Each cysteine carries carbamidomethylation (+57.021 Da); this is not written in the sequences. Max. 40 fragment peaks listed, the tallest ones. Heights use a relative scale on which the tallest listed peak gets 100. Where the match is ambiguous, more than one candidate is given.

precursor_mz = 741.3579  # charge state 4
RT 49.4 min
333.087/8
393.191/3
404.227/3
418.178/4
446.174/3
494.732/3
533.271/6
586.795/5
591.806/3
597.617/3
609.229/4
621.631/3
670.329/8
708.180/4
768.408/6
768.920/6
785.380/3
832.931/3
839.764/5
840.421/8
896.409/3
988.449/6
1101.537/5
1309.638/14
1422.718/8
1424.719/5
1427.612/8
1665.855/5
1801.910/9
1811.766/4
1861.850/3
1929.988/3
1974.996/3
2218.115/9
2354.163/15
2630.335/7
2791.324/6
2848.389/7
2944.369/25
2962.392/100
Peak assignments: 404.227: y3 +QTR, 533.271: y4 +E, 670.329: y5 +H, 988.449: y8 +GFN, 494.732: y8^2+, 1101.537: y9 +L, 586.795: y10^2+ +A, 1309.638: y11 +H, 1422.718: y12 +L, 768.408: y13^2+ +L, 832.931: y14^2+ +E, 1801.910: y15 +H, 1929.988: y16 +Q, 2354.163: y20, 839.764: y21^3+ +Y, 2630.335: y22 +L, 333.087: b3 +[Formyl]-SGC, 446.174: b4 +L, 609.229: b5 +Y, 1427.612: b12, 597.617: b15^3+ +LLH, 1861.850: b16 +A, 896.409: b23^3+, 418.178: a4, 2962.392: precursor
Call: [Formyl]-SGCLYHSTVQHELLHALGFNHEQTR (moderate) / S[Formyl]GCLYHSTVQHELLHALGFNHEQTR (very low)
Observed mass: 2961.402 Da

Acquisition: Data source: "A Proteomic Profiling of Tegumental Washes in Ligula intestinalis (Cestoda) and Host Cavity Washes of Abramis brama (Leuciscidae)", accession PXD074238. Sample conditions: extract: PBS wash with protease inhibitors. Enzyme used for proteolysis: trypsin. The mass spectrometer was timsTOF Pro.